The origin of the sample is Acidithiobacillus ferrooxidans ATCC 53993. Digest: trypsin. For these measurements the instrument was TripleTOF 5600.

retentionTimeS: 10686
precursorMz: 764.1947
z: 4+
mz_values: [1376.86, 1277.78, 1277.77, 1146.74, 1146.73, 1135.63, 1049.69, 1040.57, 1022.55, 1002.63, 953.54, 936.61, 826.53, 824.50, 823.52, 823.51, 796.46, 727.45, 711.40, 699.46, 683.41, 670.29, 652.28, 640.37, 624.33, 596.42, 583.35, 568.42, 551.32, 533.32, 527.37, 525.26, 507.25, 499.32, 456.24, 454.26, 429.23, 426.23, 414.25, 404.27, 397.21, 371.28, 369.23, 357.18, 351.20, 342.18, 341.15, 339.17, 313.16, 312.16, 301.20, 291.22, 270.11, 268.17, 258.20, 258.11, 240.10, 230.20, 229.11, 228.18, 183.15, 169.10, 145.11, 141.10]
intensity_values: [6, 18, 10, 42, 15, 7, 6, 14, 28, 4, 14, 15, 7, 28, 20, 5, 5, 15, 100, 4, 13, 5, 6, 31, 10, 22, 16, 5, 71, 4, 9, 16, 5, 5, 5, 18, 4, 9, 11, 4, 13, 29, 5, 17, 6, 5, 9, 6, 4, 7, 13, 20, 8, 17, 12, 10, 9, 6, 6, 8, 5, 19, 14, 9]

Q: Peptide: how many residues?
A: A total of 24 residues.

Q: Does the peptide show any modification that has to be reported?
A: Modified: yes (an iTRAQ 4-plex tag on the N-terminus, an iTRAQ 4-plex tag on K21 and an iTRAQ 4-plex tag on K24).

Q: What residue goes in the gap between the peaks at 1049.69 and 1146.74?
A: The two peaks differ by 97.05; this matches proline (P), residue mass 97.05.

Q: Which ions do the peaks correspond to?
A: 169.10 internal-PA | 230.20 a1 | 258.11 internal-EQ | 291.22 y1 | 339.17 internal-VEQ-H2O | 342.18 internal-MPI | 357.18 internal-VEQ | 371.28 b2 | 525.26 internal-PAVEQ | 533.32 y3-H2O | 551.32 y3 | 583.35 b4 | 596.42 internal-PILK(itraq4) | 640.37 b5 | 683.41 a6 | 711.40 b6 | 823.52 y4 | 824.50 b7 | 936.61 y5 | 953.54 b8 | 1022.55 b9-H2O | 1040.57 b9 | 1049.69 y6 | 1135.63 b10-H2O | 1146.74 y7 | 1277.78 y8 | 1376.86 y9

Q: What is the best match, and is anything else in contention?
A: (itraq4)-LLPDGALESLPAVEQVMPILK(itraq4)PYK(itraq4)
Posterior probability: 0.99
Competing matches: none in contention

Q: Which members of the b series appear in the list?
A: b2, b4, b5, b6, b7, b8 and b9.

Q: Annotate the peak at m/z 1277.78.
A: Identity of m/z 1277.78: y8 - the last 8 residues (MPILKPYK), charge 1+.